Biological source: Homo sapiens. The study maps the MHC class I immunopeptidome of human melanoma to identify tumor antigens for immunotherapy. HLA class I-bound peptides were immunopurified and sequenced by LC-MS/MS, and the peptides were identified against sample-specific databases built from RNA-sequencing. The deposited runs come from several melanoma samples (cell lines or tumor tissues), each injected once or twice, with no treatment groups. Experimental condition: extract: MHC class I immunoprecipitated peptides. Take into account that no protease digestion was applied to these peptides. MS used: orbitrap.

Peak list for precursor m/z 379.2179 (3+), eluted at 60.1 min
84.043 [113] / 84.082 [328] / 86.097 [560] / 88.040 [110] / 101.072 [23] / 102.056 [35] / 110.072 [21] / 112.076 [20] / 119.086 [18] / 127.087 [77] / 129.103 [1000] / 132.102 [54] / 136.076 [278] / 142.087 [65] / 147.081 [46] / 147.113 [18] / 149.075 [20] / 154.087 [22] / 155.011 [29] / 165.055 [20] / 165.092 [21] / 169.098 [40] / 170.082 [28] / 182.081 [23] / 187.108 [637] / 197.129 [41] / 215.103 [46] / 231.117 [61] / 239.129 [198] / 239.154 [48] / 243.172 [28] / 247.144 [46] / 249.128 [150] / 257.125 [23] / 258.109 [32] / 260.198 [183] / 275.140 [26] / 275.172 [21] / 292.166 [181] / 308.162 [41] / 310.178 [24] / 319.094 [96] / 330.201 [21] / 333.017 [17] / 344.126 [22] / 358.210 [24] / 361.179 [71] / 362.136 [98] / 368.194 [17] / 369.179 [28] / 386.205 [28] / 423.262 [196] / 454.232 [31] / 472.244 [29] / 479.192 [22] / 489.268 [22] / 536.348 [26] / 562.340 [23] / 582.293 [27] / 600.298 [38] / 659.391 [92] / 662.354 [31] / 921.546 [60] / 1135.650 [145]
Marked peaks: y1 (132.102), y2 (260.198), y3 (423.262), y4 (536.348), y7 (921.546), b2 (215.103), b4 (472.244), b5 (600.298), y2-NH3 (243.172), b4-H2O (454.232), b5-H2O (582.293), a1 (88.040), a2 (187.108), KEQ-H2O internal (368.194), KEQ internal (386.205), imm. K-NH3 (84.082), imm. L/I (86.097), imm. Q (101.072), imm. E (102.056), imm. Y (136.076)
Plausible peptides: {"DVKEQIYKL": "99%"}
Chemical formula: C52H86N12O16
Calculated mass: 1134.6285 Da
Precursor mass error: +3.0 ppm
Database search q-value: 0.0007
Source protein: Small ribosomal subunit protein uS15 (RPS13, P62277)
Location: 32-40
Protein's organism: Homo sapiens
Precursor neutral mass: 1134.632 Da
Stretches of unproven order: D1-V2, K3-E4